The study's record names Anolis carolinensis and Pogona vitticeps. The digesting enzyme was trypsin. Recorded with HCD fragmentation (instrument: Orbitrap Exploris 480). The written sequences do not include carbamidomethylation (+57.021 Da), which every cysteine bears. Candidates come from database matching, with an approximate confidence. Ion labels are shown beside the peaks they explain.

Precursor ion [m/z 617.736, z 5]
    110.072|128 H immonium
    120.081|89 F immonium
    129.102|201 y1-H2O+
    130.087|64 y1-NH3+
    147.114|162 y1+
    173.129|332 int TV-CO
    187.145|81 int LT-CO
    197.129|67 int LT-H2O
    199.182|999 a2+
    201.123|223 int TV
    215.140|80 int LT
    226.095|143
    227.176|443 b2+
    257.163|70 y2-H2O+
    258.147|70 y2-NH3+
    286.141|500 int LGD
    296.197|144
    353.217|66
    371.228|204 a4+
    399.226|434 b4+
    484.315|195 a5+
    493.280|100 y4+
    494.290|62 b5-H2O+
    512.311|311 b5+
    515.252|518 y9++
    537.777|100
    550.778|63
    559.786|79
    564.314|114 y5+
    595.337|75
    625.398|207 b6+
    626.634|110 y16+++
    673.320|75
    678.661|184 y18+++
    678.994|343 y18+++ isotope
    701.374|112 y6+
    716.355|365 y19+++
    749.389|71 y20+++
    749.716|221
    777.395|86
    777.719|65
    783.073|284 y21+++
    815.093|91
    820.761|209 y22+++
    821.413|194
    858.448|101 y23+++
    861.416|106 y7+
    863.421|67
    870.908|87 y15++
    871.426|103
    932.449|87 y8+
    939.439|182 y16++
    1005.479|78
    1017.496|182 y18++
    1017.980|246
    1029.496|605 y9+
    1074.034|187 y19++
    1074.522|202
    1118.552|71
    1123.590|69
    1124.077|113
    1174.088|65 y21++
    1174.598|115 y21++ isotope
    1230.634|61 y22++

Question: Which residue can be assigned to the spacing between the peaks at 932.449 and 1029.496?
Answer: Between the peaks lies a gap of 97.047, matching proline (P), for which the residue mass is 97.053.

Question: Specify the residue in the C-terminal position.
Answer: The residue is lysine (K).

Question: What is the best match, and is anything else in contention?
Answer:
  LLGDIILTVLGVHYGKDFTPACHAAFQK (confidence 0.99)